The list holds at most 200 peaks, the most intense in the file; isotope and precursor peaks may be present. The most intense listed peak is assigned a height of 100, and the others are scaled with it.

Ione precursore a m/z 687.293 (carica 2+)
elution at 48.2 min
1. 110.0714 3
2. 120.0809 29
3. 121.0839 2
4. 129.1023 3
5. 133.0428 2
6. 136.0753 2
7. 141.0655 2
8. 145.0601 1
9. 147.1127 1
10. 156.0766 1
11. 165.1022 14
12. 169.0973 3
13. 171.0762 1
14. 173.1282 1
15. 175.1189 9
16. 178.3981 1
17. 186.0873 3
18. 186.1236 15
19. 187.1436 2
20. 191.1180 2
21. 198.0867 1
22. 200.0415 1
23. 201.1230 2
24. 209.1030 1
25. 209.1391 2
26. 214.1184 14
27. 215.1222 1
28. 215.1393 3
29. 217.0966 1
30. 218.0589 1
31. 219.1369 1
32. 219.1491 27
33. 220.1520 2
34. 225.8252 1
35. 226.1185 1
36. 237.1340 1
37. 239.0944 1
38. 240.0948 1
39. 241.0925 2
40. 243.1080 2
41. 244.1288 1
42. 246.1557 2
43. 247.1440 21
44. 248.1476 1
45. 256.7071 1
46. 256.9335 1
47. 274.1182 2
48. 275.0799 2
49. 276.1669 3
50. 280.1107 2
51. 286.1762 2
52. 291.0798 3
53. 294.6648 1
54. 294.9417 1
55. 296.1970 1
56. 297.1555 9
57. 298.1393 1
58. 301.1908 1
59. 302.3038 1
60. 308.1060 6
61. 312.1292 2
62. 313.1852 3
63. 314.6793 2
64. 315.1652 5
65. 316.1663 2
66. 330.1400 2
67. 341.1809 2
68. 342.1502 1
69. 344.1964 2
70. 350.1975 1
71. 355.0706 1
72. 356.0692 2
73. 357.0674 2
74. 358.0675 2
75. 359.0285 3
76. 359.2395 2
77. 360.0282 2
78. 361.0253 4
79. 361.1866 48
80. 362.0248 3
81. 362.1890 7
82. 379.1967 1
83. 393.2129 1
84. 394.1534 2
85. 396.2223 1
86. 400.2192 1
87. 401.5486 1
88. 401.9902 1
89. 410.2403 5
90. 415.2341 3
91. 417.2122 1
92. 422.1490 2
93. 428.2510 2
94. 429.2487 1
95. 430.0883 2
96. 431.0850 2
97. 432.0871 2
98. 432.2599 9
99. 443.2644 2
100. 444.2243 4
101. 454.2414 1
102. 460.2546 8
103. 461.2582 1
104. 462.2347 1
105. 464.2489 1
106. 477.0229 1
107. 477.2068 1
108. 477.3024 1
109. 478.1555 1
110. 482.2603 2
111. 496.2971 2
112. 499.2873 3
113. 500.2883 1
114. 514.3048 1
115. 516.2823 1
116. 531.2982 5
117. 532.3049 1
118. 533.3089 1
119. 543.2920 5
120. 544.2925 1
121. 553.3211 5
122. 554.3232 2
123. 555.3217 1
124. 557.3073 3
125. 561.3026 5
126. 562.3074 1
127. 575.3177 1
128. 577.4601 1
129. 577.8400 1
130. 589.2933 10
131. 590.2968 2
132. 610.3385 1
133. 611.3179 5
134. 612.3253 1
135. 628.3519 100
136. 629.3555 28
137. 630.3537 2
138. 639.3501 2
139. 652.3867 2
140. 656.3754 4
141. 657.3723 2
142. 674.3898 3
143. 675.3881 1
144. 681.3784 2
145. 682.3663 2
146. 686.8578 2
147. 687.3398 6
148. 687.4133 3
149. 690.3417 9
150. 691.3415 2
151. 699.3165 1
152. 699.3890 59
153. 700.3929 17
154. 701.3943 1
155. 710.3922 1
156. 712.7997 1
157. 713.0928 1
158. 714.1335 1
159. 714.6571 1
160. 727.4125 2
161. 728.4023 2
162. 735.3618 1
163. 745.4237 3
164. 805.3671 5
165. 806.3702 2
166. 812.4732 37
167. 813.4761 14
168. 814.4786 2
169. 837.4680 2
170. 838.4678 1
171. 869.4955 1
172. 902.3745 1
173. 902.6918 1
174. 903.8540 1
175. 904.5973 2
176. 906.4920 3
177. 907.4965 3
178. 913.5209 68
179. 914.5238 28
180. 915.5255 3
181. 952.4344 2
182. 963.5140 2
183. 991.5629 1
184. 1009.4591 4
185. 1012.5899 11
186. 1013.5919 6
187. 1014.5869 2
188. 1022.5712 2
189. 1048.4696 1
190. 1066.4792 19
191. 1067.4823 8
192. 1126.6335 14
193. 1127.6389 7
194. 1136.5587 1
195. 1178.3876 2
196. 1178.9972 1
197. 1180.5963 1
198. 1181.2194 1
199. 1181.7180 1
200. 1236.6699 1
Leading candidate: FC(+57.02)GGFDTPSETR
Confidence: 0.90
Cleavages seen: 8 of 11 | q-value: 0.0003 | Neutral mass: 1372.571 Da | Order taken from the database: F1-C2, P8-E10
Assigned peaks:
m/z 120.0809: Imm-F
m/z 121.0839: Imm-F 13C
m/z 133.0428: Imm-C(cam)
m/z 175.1189: y1
m/z 276.1669: y2
m/z 280.1107: a2
m/z 308.1060: b2
m/z 394.1534: a4
m/z 422.1490: b4
m/z 589.2933: y5
m/z 590.2968: y5 13C
m/z 690.3417: y6
m/z 691.3415: y6 13C
m/z 805.3671: y7
m/z 806.3702: y7 13C
m/z 952.4344: y8
m/z 1009.4591: y9
m/z 1048.4696: y10-H2O
m/z 1066.4792: y10
m/z 1067.4823: y10 13C

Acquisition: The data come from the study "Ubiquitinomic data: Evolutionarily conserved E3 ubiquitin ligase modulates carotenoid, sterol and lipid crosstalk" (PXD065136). Sample source (organism): Phaffia rhodozyma. Conditions of this sample: strain: CBS 6938; material: cells; time: 12 h culture; extract: K-ε-GG ubiquitin remnant peptide enrichment. Peptides were generated by digestion with trypsin. The measurements used Q Exactive HF-X as the mass spectrometer and HCD for fragmentation.